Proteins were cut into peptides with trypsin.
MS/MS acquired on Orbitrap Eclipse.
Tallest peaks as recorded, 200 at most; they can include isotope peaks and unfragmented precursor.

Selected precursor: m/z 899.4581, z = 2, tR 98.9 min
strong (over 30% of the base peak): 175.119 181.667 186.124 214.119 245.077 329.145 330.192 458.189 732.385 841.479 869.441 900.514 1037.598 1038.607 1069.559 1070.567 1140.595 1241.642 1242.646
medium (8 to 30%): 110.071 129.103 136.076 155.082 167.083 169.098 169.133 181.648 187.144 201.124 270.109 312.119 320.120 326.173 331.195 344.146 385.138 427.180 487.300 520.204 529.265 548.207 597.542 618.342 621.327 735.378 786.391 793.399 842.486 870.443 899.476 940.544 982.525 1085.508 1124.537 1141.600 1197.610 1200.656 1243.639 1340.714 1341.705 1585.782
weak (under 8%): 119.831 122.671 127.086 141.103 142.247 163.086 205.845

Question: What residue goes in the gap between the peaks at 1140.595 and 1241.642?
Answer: The gap equals 101.047 and corresponds to threonine (T), which has a residue mass of 101.048.

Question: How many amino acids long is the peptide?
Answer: 17 residues.

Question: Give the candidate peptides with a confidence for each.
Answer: NVDEVTASLHNMVAAAR
Probability: 90%

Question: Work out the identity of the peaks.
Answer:
mz,ion
110.07,imm(H)
175.12,y1
186.12,a2
201.12,internal VT
214.12,b2
245.08,internal DE
312.12,b3-NH3
329.15,b3
344.15,internal VDE
458.19,b4
487.30,y5
618.34,y6
621.33,y12++
732.39,y7
735.38,y14++
869.44,y8
870.44,y8 M+1
982.53,y9
1069.56,y10
1070.57,y10 M+1
1140.60,y11
1141.60,y11 M+1
1241.64,y12
1242.65,y12 M+1
1243.64,y12 M+2
1340.71,y13